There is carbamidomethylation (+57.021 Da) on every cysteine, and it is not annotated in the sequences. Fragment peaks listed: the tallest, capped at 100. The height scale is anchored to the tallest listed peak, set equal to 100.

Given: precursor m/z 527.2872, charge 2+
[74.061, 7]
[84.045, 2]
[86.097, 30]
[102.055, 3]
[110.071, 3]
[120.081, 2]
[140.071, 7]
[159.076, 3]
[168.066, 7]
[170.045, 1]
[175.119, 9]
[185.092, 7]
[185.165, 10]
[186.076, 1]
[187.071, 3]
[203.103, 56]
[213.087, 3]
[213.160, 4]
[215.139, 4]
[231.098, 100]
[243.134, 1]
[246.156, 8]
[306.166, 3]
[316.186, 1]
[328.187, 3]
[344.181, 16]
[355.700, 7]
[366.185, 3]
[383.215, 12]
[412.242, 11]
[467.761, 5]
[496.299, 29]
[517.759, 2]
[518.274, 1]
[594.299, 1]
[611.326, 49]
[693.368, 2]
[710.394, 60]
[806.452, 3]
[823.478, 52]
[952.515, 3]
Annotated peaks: 175.119 -> y1 | 246.156 -> y2 | 383.215 -> y3 | 496.299 -> y4 | 611.326 -> y5 | 306.166 -> y5++ | 710.394 -> y6 | 355.700 -> y6++ | 823.478 -> y7 | 412.242 -> y7++ | 952.515 -> y8 | 231.098 -> b2 | 344.181 -> b3 | 366.185 -> y3-NH3 | 594.299 -> y5-NH3 | 693.368 -> y6-NH3 | 806.452 -> y7-NH3 | 467.761 -> y8-H2O++ | 213.087 -> b2-H2O | 74.061 -> a1 | 203.103 -> a2 | 316.186 -> a3 | 185.165 -> int IV-CO | 213.160 -> int IV | 215.139 -> int EI-CO | 243.134 -> int EI | 328.187 -> int IVD | 84.045 -> E-H2O immonium | 86.097 -> L/I immonium | 102.055 -> E immonium | 110.071 -> H immonium
Matches: {"TEIVDIHAR": "firm, 99%"}
Chemical formula: C45H76N14O15
Precursor mass error: -1.5 ppm
Explained intensity: 94%

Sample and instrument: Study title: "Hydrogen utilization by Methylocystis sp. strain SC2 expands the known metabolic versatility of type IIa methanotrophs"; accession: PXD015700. The origin of the sample is Methylocystis hydrogenophila. The sample: strain: SC2; material: cells. The digesting enzyme was trypsin. Spectra from Q Exactive.